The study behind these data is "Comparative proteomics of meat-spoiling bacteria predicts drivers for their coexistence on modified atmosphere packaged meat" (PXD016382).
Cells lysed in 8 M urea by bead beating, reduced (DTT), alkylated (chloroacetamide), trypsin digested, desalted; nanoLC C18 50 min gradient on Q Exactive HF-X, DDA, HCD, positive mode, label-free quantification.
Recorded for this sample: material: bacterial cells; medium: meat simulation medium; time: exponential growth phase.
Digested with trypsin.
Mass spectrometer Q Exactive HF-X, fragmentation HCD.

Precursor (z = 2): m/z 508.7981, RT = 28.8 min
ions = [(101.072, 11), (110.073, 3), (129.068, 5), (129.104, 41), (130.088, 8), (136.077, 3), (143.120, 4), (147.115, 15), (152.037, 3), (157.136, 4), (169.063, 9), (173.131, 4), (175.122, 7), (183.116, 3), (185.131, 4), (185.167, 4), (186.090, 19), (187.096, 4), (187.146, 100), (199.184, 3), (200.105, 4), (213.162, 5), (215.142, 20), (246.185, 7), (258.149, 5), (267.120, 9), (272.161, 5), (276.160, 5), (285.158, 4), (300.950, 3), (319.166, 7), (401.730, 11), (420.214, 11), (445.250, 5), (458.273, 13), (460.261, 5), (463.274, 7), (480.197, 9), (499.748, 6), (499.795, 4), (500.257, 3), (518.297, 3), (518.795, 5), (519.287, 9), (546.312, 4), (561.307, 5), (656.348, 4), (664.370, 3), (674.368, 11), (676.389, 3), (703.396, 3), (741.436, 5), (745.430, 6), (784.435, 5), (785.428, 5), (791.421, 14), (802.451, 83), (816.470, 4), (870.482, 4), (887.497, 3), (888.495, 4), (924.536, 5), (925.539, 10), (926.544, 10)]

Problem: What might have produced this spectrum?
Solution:
#1 TLGALREEK, 99%

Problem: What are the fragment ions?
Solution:
101.072  internal GA-CO
129.068  internal GA
129.104  y1-H2O
130.088  y1-NH3
147.115  y1
157.136  internal AL-CO
185.131  internal AL
187.146  a2
215.142  b2
258.149  y2-H2O
272.161  b3
276.160  y2
401.730  y7++
458.273  y8++
499.795  parent-H2O++
561.307  y4
741.436  b7
745.430  y6
784.435  y7-H2O
785.428  y7-NH3
802.451  y7
870.482  b8

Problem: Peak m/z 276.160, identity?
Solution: m/z 276.160 is y2: the last 2 residues (EK), charge 1+.

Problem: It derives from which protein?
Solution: GTP diphosphokinase (KII88_00940, A0AB35FWK3, Leuconostoc gelidum), residues 151 to 159 (not unique: other genes encoding it, 2).